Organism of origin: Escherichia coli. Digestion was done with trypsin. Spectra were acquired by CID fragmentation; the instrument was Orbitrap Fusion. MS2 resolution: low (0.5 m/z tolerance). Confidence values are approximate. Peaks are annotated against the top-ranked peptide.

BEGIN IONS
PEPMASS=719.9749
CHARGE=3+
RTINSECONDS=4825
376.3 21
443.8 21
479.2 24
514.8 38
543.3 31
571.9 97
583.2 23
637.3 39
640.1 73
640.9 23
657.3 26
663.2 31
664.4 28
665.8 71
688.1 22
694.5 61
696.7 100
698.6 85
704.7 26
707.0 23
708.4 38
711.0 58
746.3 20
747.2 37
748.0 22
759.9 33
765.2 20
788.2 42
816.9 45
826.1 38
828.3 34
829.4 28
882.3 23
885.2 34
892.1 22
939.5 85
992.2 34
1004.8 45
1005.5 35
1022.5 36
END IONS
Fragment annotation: 583.2 is y6, 640.1 is y7 +G, 828.3 is y9 +GM, 885.2 is y10 +G, 443.8 is b7^2, 479.2 is b8^2 +A, 571.9 is b11^2 +AGG, 637.3 is b12^2 +M, 665.8 is b13^2 +G, 694.5 is b14^2 +G, 759.9 is b15^2 +M, 788.2 is b16^2 +G, 816.9 is b17^2 +G, 882.3 is b18^2 +M, 939.5 is b20^2 +GG, 1004.8 is b21^2 +M, 640.9 is y7 M+1
Call: [+229.1629]-NDAADLGAAGGMGGMGGMGGMM, weak
Measured neutral mass: 2156.903 Da